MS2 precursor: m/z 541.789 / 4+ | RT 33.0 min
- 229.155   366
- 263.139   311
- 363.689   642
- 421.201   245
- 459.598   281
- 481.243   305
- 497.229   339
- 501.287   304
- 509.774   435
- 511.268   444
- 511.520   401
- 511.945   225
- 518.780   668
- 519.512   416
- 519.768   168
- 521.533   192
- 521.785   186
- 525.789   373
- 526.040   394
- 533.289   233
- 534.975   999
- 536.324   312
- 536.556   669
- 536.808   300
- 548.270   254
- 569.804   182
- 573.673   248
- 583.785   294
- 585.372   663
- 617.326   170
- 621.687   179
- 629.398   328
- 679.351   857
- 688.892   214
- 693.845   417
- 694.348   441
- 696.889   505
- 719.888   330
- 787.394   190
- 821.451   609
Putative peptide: KWVQATGKVPIDDM(ox)RRTF [fairly confident, 90%]
Modifications: oxidation on M14
Formula: C96H154N28O27S
Calculated monoisotopic mass: 2163.1259 Da
Bonds covered: 5 of 17
Species: Chlamydomonas reinhardtii
Measured neutral mass: 2163.127 Da
Fragment assignments: 363.689 y5++; 421.201 y6++; 583.785 y9++; 617.326 y16+++; 679.351 y17+++; 719.888 b13++; 525.789 p-CH4SO++++; 526.040 p-CH4SO++++ M+1

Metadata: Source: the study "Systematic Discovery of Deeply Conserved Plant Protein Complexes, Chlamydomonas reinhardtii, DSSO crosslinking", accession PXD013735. Taxonomy: Chlamydomonas reinhardtii. Sample conditions: run type: fraction series; strain: UTEX 90; material: whole-cell native extract; treatment: DSSO crosslinking (0.5 mM, 1 hour); extract: size exclusion chromatography fraction of native extract; fraction: SEC fraction 15. Digested with chymotrypsin. Run on Orbitrap Fusion Lumos, fragmented with CID.